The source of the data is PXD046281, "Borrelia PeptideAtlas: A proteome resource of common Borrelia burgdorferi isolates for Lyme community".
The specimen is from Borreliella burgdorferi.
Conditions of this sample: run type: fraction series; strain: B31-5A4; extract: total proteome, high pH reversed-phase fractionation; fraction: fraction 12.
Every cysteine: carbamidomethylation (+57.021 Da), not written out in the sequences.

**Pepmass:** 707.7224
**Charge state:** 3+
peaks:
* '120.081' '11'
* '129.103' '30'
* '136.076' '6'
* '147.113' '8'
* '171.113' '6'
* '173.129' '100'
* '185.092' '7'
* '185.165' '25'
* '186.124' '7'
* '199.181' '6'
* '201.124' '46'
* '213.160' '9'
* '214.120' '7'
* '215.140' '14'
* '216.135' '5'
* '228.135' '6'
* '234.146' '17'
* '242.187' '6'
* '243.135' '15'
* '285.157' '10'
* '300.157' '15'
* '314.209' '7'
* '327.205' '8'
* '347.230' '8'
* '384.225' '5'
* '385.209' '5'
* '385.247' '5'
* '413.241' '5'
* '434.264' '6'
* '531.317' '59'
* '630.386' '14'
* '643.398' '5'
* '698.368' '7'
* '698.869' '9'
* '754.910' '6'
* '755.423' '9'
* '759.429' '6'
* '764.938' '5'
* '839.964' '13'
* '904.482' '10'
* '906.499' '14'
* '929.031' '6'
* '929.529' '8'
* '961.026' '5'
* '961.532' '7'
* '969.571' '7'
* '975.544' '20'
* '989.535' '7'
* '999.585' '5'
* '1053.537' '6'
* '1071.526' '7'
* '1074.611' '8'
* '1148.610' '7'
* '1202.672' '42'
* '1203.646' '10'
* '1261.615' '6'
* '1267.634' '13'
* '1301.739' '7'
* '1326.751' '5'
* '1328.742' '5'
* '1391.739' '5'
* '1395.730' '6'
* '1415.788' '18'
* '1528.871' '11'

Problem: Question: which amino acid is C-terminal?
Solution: Lysine, symbol K.

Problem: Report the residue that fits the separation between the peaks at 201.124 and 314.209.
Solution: They sit 113.085 apart, and that matches leucine or isoleucine (L/I) (residue mass 113.084).

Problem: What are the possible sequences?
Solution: SILEGLLKDVM(ox)FEVPSISK (very high)

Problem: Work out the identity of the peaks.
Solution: 120.081 is imm. F | 129.103 is y1-H2O | 147.113 is y1 | 171.113 is GL internal | 173.129 is a2 | 185.092 is PS internal | 201.124 is b2 | 215.140 is LE-CO internal | 216.135 is y2-H2O | 234.146 is y2 | 242.187 is LK internal | 243.135 is LE internal | 300.157 is LEG internal | 314.209 is b3 | 347.230 is y3 | 385.209 is PSIS internal | 413.241 is ILEG internal | 434.264 is y4 | 531.317 is y5 | 630.386 is y6 | 698.368 is y12 2+ | 698.869 is y12 2+ 13C | 754.910 is y13 2+ | 755.423 is y13 2+ 13C | 759.429 is y7 | 839.964 is y15 2+ | 904.482 is y16 2+ | 906.499 is y8 | 929.031 is y17-CH4SO 2+ | 929.529 is y17-CH4SO 2+ 13C | 961.026 is y17 2+ | 961.532 is y17 2+ 13C | 969.571 is b9 | 989.535 is y9-CH4SO | 1053.537 is y9 | 1203.646 is y11-CH4SO | 1267.634 is y11 | 1395.730 is y12

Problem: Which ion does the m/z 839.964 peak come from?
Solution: The ion y15 2+ gives the peak at m/z 839.964; it corresponds to the last 15 residues (GLLKDVMFEVPSISK), charge 2+.